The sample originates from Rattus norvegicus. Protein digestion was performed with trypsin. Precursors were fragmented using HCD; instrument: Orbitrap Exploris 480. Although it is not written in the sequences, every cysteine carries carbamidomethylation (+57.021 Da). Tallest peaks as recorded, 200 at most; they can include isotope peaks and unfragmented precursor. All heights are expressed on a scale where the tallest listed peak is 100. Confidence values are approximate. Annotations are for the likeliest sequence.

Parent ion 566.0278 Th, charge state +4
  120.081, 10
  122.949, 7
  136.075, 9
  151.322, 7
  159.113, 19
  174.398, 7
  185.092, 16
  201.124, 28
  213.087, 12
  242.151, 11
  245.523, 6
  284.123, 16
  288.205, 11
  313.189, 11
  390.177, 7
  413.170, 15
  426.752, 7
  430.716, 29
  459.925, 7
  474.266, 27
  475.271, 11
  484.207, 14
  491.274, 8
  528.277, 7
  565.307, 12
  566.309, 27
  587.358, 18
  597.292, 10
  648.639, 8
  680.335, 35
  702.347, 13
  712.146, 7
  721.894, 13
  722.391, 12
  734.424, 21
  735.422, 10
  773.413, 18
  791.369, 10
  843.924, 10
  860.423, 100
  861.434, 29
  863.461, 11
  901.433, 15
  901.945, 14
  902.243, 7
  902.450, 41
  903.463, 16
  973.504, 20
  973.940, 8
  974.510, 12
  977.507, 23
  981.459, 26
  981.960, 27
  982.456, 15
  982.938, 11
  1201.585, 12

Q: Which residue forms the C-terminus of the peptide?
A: Arginine [R].

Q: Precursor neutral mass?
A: Applying (m/z − 1.00728) × 4 yields 2260.082 Da.

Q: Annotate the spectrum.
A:
201.124: b(2)
981.960: y(16)^2 iso1
474.266: y(4)
981.459: y(16)^2
977.507: y(8)
734.424: y(6)
587.358: y(5)
901.433: y(15)^2
982.456: y(16)^2 iso2
721.894: y(12)^2
722.391: y(12)^2 iso1
1201.585: y(10)
288.205: y(2)
863.461: y(7)
475.271: y(4) iso1
735.422: y(6) iso1
120.081: Imm-F
843.924: y(14)^2

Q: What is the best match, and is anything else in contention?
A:
- ISVCDEDKLSHNEFIGEIR, secure

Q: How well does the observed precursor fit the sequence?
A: Taking 566.0271 as the calculated m/z, the error equals +1.2 ppm.

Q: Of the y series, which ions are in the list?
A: y2, y4, y5, y6, y7, y8, y10, y12, y14, y15 and y16.

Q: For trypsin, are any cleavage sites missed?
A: Uncut after K8; total 1.